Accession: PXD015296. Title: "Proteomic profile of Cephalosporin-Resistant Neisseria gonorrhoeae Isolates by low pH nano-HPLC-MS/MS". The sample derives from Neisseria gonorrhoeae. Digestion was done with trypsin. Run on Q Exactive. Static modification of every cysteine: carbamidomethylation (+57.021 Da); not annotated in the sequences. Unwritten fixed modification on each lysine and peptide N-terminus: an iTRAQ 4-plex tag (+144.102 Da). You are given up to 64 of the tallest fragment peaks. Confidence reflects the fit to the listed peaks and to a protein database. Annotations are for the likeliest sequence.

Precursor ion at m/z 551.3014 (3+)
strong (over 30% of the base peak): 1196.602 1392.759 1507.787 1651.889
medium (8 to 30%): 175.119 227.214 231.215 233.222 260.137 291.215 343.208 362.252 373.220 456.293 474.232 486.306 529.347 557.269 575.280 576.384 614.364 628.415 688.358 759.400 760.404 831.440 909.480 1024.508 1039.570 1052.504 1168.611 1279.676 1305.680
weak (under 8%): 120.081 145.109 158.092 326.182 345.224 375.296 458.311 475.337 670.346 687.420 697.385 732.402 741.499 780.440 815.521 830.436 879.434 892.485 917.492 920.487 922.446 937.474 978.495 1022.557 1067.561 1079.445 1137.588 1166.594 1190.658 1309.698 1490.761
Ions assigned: none made
First choice: no confident match
Observed mass: 1650.882 Da